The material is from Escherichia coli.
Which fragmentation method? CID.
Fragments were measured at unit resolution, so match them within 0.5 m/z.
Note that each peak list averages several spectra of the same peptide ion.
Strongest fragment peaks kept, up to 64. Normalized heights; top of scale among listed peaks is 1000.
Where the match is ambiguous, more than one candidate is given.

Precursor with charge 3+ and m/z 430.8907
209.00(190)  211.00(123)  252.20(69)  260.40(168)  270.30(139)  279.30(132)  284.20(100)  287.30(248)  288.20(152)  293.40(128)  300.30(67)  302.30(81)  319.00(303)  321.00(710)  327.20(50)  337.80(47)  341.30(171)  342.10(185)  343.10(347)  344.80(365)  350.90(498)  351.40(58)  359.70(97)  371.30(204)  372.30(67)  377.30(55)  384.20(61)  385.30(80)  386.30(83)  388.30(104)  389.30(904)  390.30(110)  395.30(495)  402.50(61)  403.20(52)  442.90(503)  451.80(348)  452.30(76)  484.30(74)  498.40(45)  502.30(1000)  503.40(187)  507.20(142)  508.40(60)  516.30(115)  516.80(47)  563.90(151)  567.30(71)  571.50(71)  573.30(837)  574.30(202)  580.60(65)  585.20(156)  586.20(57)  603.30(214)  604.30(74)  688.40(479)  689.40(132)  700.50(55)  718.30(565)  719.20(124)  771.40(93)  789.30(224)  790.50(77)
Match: IWDSTDALELK 99%
PTMs: none
Monoisotopic mass: 1289.6503 Da
Protein's organism: Escherichia coli
Marked peaks:
y2: 260.40
y3: 389.30
y5: 573.30
y5^2+: 287.30
y6: 688.40
y6^2+: 344.80
b2: 300.30
b5: 603.30
b5^2+: 302.30
b6: 718.30
b6^2+: 359.70
b8^2+: 451.80
b9^2+: 516.30
y3-H2O: 371.30
b6-H2O^2+: 350.90
b8-H2O^2+: 442.90
b9-H2O^2+: 507.20
b10-H2O^2+: 563.90
b7-H2O^2+ or y7-H2O^2+: 386.30
y7^2+ or b7^2+: 395.30
y4 or b4: 502.30
b7-H2O or y7-H2O: 771.40
b7 or y7: 789.30
y3 iso1: 390.30
y5 iso1: 574.30
b5 iso1: 604.30
y6 iso1: 689.40
b6 iso1: 719.20